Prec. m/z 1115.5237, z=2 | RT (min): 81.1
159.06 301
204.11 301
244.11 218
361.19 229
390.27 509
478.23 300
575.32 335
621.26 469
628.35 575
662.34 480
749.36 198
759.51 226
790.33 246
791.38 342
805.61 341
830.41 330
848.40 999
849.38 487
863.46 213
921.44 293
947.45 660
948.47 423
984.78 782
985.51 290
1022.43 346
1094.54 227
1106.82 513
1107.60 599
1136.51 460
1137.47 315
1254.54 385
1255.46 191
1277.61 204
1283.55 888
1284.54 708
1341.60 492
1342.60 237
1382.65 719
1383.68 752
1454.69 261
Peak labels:
y(2): 204.11
y(3): 390.27
y(5): 575.32
y(6): 662.34
y(7): 790.33
y(8): 921.44
y(9): 1022.43
y(10): 1136.51
y(11): 1283.55
y(12): 1382.65
y(14)++: 805.61
y(17)++: 984.78
b(5): 621.26
b(6): 749.36
b(7): 848.40
b(8): 947.45
b(9): 1094.54
b(7)-H2O: 830.41
a(4): 478.23
p-H2O++: 1106.82
W immonium: 159.06
b(7) M+1: 849.38
b(8) M+1: 948.47
y(10) M+1: 1137.47
y(11) M+1: 1284.54
y(12) M+1: 1383.68
Candidate sequences:
1. FDGWDKVVFNTMQSGQWGK	firm
Formula: C102H144N26O29S | Precursor mass error: +0.7 ppm | Matched intensity: 74% | Organism: Mus musculus

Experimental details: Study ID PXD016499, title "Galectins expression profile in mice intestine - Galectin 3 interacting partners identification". Sample organism: Mus musculus. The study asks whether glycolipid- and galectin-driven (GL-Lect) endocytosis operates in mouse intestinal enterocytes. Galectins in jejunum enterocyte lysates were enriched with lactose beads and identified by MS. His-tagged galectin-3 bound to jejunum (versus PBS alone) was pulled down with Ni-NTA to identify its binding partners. Recorded for this sample: strain: C57BL/6; material: jejunum enterocytes. Proteolytic enzyme: trypsin. The method of fragmentation was HCD. MS2 resolution: low (0.5 m/z tolerance).